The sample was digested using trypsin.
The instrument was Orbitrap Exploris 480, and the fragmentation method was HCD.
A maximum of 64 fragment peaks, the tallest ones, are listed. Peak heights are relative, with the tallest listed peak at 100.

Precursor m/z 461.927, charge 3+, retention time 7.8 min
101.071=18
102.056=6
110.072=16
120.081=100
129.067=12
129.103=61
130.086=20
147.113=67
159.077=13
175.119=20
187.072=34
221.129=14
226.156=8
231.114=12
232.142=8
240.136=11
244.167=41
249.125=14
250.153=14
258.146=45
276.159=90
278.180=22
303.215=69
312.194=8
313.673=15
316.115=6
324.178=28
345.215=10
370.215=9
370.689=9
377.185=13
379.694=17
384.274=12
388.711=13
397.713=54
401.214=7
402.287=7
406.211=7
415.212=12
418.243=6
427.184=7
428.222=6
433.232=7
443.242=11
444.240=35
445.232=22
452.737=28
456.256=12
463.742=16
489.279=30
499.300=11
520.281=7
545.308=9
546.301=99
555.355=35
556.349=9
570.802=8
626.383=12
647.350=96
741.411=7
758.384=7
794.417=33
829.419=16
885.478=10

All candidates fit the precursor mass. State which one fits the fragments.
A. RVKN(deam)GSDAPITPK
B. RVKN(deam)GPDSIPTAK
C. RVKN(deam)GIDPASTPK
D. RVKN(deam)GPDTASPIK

Answer: A
b and y ion matches: 19 for A, 7 for B, 10 for C and 6 for D.

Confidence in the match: very high
Marked peaks: 147.11 (y1), 244.17 (y2), 345.22 (y3), 555.36 (y5), 278.18 (y5²⁺), 626.38 (y6), 741.41 (y7), 885.48 (y9), 443.24 (y9²⁺), 384.27 (b3), 499.30 (b4), 250.15 (b4²⁺), 758.38 (b7), 379.69 (b7²⁺), 829.42 (b8), 415.21 (b8²⁺), 463.74 (b9²⁺), 520.28 (b10²⁺), 570.80 (b11²⁺), 129.10 (y1-H2O), 130.09 (y1-NH3), 226.16 (y2-H2O), 370.69 (b7-H2O²⁺), 406.21 (b8-H2O²⁺), 456.26 (p-NH3³⁺), 312.19 (int PIT)